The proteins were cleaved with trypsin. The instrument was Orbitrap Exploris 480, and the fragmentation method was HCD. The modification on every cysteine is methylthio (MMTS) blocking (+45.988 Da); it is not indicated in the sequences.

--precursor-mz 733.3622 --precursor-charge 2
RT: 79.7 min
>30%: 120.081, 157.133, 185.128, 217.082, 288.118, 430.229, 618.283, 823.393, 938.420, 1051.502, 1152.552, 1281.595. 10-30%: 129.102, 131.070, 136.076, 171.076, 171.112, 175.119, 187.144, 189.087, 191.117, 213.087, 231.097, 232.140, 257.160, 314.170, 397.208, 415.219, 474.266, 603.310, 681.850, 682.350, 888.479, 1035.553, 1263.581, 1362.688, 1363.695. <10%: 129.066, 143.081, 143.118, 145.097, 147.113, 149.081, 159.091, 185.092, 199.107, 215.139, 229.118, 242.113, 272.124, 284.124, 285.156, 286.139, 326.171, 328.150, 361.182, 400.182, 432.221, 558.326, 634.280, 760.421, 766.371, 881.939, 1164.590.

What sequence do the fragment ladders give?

A precursor at m/z 733.3622 with charge 2+ means a neutral mass of 1464.710 Da.

y series, reading in from the C-terminus, initial value water plus a proton (19.018):
y1 175.119: +156.101 = R
y2 232.140: +57.021 = G
y3 361.182: +129.042 = E
y4 474.266: +113.084 = L/I
y5 603.310: +129.044 = E
y6 766.371: +163.061 = Y
y7 823.393: +57.022 = G
y8 938.420: +115.027 = D
y9 1051.502: +113.082 = L/I
y10 1152.552: +101.050 = T
y11 1281.595: +129.043 = E
How far from the last y ion to MH+? 184.12 = possibly A + L/I

b-ion ladder, read starting at the N-terminus, from a single proton (1.007):
b2 185.128: +184.121 = possibly A + L/I
b3 314.170: +129.042 = E
b4 415.219: +101.049 = T

Result: <184.121>ETLDGYELEGR, incomplete where a mass is shown. Leu and Ile weigh the same, so both are written L.

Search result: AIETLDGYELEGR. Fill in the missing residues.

184.121 = AI (calculated 184.121)
Peptide mass: 1464.710 Da (calculated).

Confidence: 99%
Interpreted peaks: imm. Y (136.076), a2 (157.133), y1 (175.119), b2 (185.128), internal-TL-CO (187.144), internal-ET-H2O (213.087), internal-TL (215.139), internal-LD (229.118), internal-ET (231.097), y2 (232.140), internal-LDG (286.139), b3 (314.170), y3 (361.182), b4-H2O (397.208), b4 (415.219), y4 (474.266), y5 (603.310), y6 (766.371), y7 (823.393), y8 (938.420), y9 (1051.502), y10 (1152.552), y11-H2O (1263.581), y11 (1281.595)